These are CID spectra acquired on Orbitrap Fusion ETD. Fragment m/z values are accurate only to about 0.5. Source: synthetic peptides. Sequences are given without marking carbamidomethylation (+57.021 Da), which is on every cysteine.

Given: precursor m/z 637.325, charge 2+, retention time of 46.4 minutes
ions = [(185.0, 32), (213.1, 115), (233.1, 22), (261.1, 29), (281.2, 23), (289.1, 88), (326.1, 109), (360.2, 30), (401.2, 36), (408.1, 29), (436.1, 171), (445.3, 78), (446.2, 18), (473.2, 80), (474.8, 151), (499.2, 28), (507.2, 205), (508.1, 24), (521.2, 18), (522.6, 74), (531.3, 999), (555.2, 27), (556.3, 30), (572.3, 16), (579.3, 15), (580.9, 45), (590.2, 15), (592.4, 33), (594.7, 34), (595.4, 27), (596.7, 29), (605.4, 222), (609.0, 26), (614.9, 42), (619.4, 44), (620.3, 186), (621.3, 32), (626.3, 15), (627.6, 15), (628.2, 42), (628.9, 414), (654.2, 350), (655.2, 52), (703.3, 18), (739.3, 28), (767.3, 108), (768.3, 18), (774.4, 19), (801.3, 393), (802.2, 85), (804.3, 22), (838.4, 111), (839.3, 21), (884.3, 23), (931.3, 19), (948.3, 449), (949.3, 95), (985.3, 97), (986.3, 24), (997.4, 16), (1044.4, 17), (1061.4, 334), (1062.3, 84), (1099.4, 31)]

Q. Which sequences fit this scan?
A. LVLFM[+15.9949]FAM[+15.9949]NR
Confidence in the match: 0.99
Lower-ranked matches: none close

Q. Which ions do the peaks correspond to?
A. a2 = 185.0, b2 = 213.1, y2 = 289.1, b3 = 326.1, y6++ = 401.2, y3 = 436.1, a4 = 445.3, b4 = 473.2, y7++ = 474.8, y4 = 507.2, y4 iso1 = 508.1, y8++ = 531.3, y9++ = 580.9, a5 = 592.4, b5 = 620.3, b5 iso1 = 621.3, y5 = 654.2, y5 iso1 = 655.2, a6 = 739.3, b6 = 767.3, b6 iso1 = 768.3, y6 = 801.3, y6 iso1 = 802.2, b7 = 838.4, b7 iso1 = 839.3, y7 = 948.3, y7 iso1 = 949.3, b8 = 985.3, b8 iso1 = 986.3, y8 = 1061.4, y8 iso1 = 1062.3, b9 = 1099.4

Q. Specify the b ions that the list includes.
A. b2, b3, b4, b5, b6, b7, b8 and b9.

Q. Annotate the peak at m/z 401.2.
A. You are looking at y6++ at m/z 401.2, which corresponds to the last 6 residues (MFAMNR), charge 2+.

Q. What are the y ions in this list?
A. y2, y3, y4, y5, y6, y7, y8 and y9.